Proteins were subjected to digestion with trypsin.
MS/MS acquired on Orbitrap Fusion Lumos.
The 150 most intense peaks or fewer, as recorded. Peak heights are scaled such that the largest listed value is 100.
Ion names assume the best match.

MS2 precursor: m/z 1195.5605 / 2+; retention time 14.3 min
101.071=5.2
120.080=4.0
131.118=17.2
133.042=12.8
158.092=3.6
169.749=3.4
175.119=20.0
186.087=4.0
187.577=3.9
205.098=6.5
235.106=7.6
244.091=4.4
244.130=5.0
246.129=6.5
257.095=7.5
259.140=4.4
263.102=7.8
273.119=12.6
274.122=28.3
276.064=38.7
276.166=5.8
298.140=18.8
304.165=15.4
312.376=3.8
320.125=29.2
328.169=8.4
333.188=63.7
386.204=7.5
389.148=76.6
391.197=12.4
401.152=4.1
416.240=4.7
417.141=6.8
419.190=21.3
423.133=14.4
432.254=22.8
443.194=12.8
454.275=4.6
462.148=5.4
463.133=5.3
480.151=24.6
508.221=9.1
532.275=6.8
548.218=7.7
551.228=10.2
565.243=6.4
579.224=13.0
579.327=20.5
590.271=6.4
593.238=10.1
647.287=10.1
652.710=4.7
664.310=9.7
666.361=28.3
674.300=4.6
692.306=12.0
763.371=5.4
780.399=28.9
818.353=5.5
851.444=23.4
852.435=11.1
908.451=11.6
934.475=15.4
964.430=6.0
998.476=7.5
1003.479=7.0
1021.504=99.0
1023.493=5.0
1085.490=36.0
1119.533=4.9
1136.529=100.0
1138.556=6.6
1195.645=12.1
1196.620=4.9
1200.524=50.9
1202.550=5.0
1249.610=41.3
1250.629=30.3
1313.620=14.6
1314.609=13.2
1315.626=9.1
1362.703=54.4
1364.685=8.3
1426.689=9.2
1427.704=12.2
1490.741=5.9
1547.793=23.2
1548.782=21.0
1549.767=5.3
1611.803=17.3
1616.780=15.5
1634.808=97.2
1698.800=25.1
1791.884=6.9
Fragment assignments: 175.119: y1+ +R, 276.166: y2+ +T, 333.188: y3+ +G, 432.254: y4+ +V, 579.327: y5+ +F, 666.361: y6+ +S, 780.399: y7+ +N, 851.444: y8+ +A, 998.476: y9+ +M[+15.9949], 1085.490: y10+ +S, 1200.524: y11+ +D, 1313.620: y12+ +I, 1426.689: y13+ +L, 1611.803: y15+ +GQ, 1698.800: y16+ +S, 274.122: b2+ +LC[+57.0215], 389.148: b3+ +D, 593.238: b5+ +FG, 692.306: b6+ +V, 964.430: b9+ +SGQ, 158.092: y1-NH3+, 259.140: y2-NH3+, 763.371: y7-NH3+, 934.475: y9-CH4SO+, 1021.504: y10-CH4SO+, 1136.529: y11-CH4SO+, 1249.610: y12-CH4SO+, 1362.703: y13-CH4SO+, 1634.808: y16-CH4SO+, 674.300: b6-H2O+, 818.353: b8-H2O+, 246.129: a2+, 565.243: a5+, 664.310: a6+, 244.130: int. GVS, 273.119: int. SGQ, 304.165: int. FGV, 320.125: int. DFG, 386.204: int. SGQL, 391.197: int. FGVS, 419.190: int. DFGV, 423.133: int. C[+57.0215]DF, 480.151: int. C[+57.0215]DFG, 101.071: imm Q, 120.080: imm F, 133.042: imm C(cam), 1427.704: y13+ 13C
Possible peptides:
- LC[+57.0215]DFGVSGQLIDSM[+15.9949]ANSFVGTR (99%)
Modified residues: carbamidomethylation on C2 and oxidation on M14 | Elemental formula: C101H160N28O35S2 | Precursor error: +0.9 ppm | Explained intensity: 72% | Backbone bonds with an ion: 18 of 21 | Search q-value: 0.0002 | Neutral mass: 2389.106 Da